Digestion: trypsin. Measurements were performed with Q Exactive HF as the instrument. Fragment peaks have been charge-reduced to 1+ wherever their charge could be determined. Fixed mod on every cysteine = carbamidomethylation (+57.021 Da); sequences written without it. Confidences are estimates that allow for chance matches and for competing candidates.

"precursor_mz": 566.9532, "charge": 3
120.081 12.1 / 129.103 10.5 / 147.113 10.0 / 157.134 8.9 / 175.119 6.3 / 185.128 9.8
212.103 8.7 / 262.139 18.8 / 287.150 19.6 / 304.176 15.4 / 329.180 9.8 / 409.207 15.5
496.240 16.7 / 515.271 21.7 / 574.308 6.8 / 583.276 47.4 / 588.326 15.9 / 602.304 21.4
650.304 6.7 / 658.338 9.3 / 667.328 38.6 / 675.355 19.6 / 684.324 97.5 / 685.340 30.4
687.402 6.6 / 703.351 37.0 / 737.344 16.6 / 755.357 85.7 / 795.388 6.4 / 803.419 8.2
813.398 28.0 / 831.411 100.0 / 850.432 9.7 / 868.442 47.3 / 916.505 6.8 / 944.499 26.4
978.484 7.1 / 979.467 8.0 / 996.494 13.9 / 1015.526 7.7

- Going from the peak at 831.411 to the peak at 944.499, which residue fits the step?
  Delta = 113.088; match: leucine or isoleucine (L/I) (residue mass 113.084).

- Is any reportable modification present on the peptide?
  Negative.

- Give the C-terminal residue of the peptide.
  Lysine, written K.

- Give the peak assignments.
  y1 +K = 147.113; y2 +D = 262.139; y3 +F = 409.207; y4 +S = 496.240; y5 +S = 583.276; y6 +T = 684.324; y7 +A = 755.357; y8 +L = 868.442; y9 +Q = 996.494; b2 +FR = 304.176; b4 +PN = 515.271; b5 +S = 602.304; b6 +T = 703.351; b7 +Q = 831.411; b8 +L = 944.499; b9 +A = 1015.526; y1-H2O = 129.103; y7-H2O = 737.344; y8-H2O = 850.432; y9-H2O = 978.484; y9-NH3 = 979.467; b2-NH3 = 287.150; b6-H2O = 685.340; b7-H2O = 813.398; a5 = 574.308; a6 = 675.355; a7 = 803.419; a8 = 916.505; int LA-CO = 157.134; int LA = 185.128; int PN = 212.103; F immonium = 120.081

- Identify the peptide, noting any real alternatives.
  #1 FRPNSTQLATSSFDK - confident, 99%

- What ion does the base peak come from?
  The signal at m/z 831.411 is annotated b7: the first 7 residues (FRPNSTQ), charge 1+.

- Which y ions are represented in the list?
  y1, y2, y3, y4, y5, y6, y7, y8 and y9.

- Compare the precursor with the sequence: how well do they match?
  +0.3 ppm, based on a calculated m/z of 566.9530.

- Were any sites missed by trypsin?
  Missed sites: 0.